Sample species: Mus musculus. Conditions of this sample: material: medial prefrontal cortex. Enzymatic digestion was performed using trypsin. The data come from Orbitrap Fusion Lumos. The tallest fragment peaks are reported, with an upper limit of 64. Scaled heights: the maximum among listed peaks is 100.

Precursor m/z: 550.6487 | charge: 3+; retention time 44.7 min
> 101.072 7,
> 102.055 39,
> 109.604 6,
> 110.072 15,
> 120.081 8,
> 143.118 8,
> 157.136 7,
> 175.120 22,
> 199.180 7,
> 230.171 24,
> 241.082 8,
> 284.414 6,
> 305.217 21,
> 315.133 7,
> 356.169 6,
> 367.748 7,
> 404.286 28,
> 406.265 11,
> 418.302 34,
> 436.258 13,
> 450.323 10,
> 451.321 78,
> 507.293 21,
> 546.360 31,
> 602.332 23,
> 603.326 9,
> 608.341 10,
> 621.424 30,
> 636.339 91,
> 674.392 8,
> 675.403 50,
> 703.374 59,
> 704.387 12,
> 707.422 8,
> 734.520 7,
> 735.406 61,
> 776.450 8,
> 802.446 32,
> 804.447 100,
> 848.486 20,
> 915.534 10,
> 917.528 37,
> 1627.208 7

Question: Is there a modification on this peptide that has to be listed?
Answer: Yes, this peptide carries a TMTpro tag on the N-terminus.

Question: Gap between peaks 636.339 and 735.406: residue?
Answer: The interval measures 99.067 and matches valine (V), residue mass 99.068.

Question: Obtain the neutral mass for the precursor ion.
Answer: 1648.924 Da, from (m/z − 1.00728) × 3.

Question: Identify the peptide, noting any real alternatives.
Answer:
1. (tmtpro)-MAEVLVTGEQLR, probability 0.99

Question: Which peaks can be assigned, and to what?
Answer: [(175.120, "y1"), (602.332, "y5"), (703.374, "y6"), (802.446, "y7"), (915.534, "y8"), (436.258, "b1"), (507.293, "b2"), (636.339, "b3"), (735.406, "b4"), (848.486, "b5"), (608.341, "a3"), (315.133, "internal-GEQ"), (101.072, "immonium Q"), (102.055, "immonium E"), (305.217, "cleaved tag")]

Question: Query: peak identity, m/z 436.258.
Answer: The ion b1 gives the peak at m/z 436.258; it corresponds to the first residue (M), charge 1+.